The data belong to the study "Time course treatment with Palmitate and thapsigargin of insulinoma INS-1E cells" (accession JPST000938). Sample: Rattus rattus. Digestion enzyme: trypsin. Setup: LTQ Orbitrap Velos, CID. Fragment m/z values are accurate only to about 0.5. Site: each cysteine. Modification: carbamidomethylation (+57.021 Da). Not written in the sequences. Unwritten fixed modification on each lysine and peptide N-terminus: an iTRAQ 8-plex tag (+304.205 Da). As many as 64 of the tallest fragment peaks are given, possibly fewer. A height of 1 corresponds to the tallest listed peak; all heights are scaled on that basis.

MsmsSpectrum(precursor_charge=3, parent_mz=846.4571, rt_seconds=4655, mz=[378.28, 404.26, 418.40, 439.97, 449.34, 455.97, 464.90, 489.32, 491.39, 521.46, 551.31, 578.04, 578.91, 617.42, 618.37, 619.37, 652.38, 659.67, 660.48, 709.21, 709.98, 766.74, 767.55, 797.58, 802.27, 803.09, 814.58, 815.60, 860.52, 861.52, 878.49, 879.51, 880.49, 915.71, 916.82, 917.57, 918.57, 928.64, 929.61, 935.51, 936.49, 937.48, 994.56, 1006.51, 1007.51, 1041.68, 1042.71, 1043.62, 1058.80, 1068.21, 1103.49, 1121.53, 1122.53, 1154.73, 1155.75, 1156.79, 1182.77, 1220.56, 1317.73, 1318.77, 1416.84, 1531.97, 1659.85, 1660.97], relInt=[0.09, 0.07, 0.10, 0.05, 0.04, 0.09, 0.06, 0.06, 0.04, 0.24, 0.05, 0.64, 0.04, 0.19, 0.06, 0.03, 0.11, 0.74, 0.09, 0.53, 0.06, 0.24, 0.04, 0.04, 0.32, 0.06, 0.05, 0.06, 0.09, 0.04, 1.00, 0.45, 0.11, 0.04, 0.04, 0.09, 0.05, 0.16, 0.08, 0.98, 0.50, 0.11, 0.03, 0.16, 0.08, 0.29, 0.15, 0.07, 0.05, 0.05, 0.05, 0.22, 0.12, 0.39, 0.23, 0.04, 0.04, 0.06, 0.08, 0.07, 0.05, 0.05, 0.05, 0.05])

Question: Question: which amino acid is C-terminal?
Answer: It is arginine (R).

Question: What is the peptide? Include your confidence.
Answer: IAQPTLLLYVDAGPETM(ox)TQR
Assignment confidence: firm, 99%

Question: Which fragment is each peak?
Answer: 404.26 -> y3 | 418.40 -> b1 | 439.97 -> y7²⁺ | 489.32 -> b2 | 521.46 -> b7²⁺ | 551.31 -> y4 | 578.04 -> b8²⁺ | 617.42 -> b3 | 618.37 -> b3 isotope | 652.38 -> y5 | 659.67 -> b9²⁺ | 709.21 -> b10²⁺ | 766.74 -> b11²⁺ | 797.58 -> b5-H2O | 802.27 -> b12²⁺ | 815.60 -> b5 | 860.52 -> y7-H2O | 878.49 -> y7 | 879.51 -> y7 isotope | 928.64 -> b6 | 929.61 -> b6 isotope | 935.51 -> y8 | 936.49 -> y8 isotope | 1006.51 -> y9 | 1007.51 -> y9 isotope | 1041.68 -> b7 | 1042.71 -> b7 isotope | 1058.80 -> b17-H2O²⁺ | 1103.49 -> y10-H2O | 1121.53 -> y10 | 1122.53 -> y10 isotope | 1154.73 -> b8 | 1155.75 -> b8 isotope | 1220.56 -> y11 | 1317.73 -> b9 | 1318.77 -> b9 isotope | 1416.84 -> b10 | 1531.97 -> b11

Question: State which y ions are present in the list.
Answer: y3, y4, y5, y7, y8, y9, y10 and y11.